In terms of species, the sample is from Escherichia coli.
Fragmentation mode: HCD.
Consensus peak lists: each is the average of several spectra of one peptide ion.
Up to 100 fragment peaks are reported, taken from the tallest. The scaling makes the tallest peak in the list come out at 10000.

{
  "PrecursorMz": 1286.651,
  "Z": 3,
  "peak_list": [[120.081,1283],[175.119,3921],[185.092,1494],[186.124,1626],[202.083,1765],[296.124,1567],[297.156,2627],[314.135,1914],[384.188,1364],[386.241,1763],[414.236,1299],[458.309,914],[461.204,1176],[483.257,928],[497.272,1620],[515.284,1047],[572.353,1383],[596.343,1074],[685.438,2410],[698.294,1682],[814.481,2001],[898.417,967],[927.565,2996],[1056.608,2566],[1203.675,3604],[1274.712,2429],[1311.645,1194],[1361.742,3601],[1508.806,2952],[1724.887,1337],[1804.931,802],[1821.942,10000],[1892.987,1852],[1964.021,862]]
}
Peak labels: 175.119: y1 +R, 458.309: y4 +ALV, 572.353: y5 +N, 685.438: y6 +L, 814.481: y7 +E, 927.565: y8 +L, 1056.608: y9 +E, 1203.675: y10 +F, 1274.712: y11 +A, 1361.742: y12 +S, 1508.806: y13 +F, 1724.887: y15 +SE, 1821.942: y16 +P, 1892.987: y17 +A, 1964.021: y18 +A, 414.236: b4, 515.284: b5 +T, 1311.645: b13, 1804.931: y16-NH3, 297.156: b3-H2O, 497.272: b5-H2O, 596.343: b6-H2O, 386.241: a4, 185.092: int PS, 202.083: int SN, 296.124: int PSE-H2O, 314.135: int PSE, 461.204: int PSEF, 483.257: int PVSQA, 120.081: immonium F
Match: LSNVTVGAGM[Oxidation]VHEPVSQATAAPSEFSAFELELNALVR
Confidence in the match: very high, 99%
Other possibilities: none close
Molecular formula: C169H269N45O56S
Monoisotopic mass: 3856.9306 Da
Protein match: Sulfate adenylyltransferase subunit 1 (cysN, P23845)
Residues: 424-460
Taxon: Escherichia coli
Order not shown by the fragments: L1-V4, V6-E13, P14-T19, S23-E24, A34-V36